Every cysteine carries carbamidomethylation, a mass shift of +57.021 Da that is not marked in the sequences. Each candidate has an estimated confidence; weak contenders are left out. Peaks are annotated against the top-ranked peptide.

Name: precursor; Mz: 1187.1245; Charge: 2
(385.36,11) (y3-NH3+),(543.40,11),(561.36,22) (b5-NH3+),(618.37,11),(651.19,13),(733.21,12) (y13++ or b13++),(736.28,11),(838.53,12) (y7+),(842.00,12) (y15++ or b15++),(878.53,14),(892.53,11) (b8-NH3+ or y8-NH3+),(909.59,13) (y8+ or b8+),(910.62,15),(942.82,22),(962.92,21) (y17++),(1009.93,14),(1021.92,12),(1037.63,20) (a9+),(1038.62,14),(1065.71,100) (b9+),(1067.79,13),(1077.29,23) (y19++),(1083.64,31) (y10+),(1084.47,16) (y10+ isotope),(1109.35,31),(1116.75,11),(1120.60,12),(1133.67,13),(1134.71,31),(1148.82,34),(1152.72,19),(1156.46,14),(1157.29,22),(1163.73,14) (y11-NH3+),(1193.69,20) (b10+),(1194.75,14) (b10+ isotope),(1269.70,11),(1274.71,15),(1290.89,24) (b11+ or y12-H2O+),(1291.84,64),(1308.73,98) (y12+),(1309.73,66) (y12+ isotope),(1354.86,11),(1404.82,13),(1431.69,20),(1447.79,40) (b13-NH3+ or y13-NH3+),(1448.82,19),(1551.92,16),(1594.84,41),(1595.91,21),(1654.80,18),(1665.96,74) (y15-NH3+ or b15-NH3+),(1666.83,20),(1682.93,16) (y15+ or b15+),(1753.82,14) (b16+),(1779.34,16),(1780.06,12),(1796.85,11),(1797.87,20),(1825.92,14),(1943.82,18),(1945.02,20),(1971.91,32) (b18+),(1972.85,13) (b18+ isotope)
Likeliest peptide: GYTQQLAFRQPSSAFAAFVKR
P(correct): 0.99
Alternative assignments: -
Formula: C109H165N31O29; Calculated monoisotopic mass: 2372.2389 Da; Precursor mass error: -1.9 ppm; Cleavages seen: 8 of 20; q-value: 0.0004; Source protein: Complement C3 (C3, P01024); Protein positions: 1052-1072

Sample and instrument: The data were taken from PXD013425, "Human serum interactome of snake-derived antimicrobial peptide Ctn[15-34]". Species: Homo sapiens. The peptides come from proteins digested with trypsin. Run on LTQ Orbitrap Velos, fragmented with CID. Fragments were measured at unit resolution, so match them within 0.5 m/z.